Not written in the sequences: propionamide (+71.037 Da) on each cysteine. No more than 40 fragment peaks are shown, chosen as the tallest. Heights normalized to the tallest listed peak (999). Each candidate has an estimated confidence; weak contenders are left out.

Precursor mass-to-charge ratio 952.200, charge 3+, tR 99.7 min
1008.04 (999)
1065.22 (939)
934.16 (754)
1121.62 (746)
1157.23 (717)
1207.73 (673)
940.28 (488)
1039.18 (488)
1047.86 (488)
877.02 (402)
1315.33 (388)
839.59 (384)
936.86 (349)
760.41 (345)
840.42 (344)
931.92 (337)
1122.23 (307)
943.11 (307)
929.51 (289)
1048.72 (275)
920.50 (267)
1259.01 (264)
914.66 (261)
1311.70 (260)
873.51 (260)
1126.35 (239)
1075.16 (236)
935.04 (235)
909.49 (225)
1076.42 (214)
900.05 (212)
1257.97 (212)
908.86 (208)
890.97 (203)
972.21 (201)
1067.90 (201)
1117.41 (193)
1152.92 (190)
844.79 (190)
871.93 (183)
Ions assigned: 760.41 = y8; 873.51 = y9; 1008.04 = y21++; 1065.22 = y22++; 1121.62 = y23++; 1157.23 = y24++; 1207.73 = y25++; 1257.97 = y26++; 877.02 = y27+++; 914.66 = y28+++; 890.97 = b18++; 1126.35 = b23++; 1311.70 = b27++; 920.50 = b9-NH3
ID: LILTTAINPTPAGEGKTTTTIGVADALSK, 99%
PTMs: none; Formula: C125H216N32O43; Backbone bonds with an ion: 13 of 28; Source protein: Formate--tetrahydrofolate ligase (fhs, A0A4P9C900); Organism: Eubacterium maltosivorans; Observed mass: 2853.578 Da; Order not fixed by the main ion series: P9-T18, G22-V23, A24-L27, S28-K29

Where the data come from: The sample was prepared from Eubacterium maltosivorans. Eubacterium maltosivorans, a human intestinal acetogen, was grown on lactate plus acetate, on H2/CO2, or on glucose to find proteins involved in lactate use and in the Wood-Ljungdahl pathway. Cell proteomes from each growth condition (three biological replicates each) were compared. Sample conditions: material: cells; time: late exponential phase. Proteins were digested with trypsin. The peptide ions were fragmented by CID; the mass spectrometer was LTQ Orbitrap. Fragment m/z values are accurate only to about 0.5.